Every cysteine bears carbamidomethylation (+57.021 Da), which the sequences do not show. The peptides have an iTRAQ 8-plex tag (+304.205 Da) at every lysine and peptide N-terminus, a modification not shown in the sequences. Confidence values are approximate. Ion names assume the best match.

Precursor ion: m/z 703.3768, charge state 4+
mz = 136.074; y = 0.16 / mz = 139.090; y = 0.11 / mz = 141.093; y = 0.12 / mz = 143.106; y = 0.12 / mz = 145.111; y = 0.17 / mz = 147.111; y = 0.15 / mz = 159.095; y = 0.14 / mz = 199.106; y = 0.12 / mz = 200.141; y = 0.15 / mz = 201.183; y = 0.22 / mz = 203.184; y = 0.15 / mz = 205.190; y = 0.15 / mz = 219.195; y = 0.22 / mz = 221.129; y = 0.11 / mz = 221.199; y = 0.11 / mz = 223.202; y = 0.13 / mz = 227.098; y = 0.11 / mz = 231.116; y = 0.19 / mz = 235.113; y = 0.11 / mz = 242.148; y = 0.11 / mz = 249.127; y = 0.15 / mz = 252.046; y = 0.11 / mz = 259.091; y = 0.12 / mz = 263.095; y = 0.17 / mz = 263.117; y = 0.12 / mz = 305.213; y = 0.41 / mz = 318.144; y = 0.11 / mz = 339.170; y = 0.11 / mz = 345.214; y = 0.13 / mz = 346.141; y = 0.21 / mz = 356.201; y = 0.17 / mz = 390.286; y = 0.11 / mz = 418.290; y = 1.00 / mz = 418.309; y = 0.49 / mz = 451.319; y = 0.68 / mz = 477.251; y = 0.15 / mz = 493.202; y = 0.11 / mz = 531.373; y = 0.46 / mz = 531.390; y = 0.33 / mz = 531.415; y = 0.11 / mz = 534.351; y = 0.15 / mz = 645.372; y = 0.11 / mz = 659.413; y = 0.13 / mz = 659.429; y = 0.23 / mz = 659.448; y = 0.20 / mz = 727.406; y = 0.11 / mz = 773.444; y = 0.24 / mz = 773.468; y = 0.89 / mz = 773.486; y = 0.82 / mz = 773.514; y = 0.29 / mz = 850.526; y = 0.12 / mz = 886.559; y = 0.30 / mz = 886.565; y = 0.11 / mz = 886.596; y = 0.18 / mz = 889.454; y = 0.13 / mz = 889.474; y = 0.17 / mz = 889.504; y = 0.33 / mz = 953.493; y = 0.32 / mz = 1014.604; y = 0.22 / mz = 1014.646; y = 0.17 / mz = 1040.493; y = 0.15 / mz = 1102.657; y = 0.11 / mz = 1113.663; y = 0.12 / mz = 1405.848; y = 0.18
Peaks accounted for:
305.21  tag ion
418.29  b1
451.32  y1
477.25  y5++
531.37  b2
659.45  b3
727.41  y3
773.49  b4
886.57  b5
953.49  y5
Proposed peptides:
1. ILQNIQVFDFTFSPEEM[Oxidation]K (prob. 90%)
PTMs: oxidation on M17; Chemical formula: C115[13C]14H200N28[15N]2O37S; Precursor error: -1.5 ppm; Share of listed intensity explained: 31%; Backbone bonds with an ion: 8 of 17; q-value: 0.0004; Protein's organism: Felis catus; Precursor neutral mass: 2809.478 Da; Residues the ladder does not order: Q6-S13, P14-E15, E16-M17

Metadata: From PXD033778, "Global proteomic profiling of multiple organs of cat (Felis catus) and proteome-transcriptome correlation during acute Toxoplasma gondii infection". Species: Felis catus. Sample conditions: time: 7 days post-infection. The protease used was trypsin. MS used: TripleTOF 5600.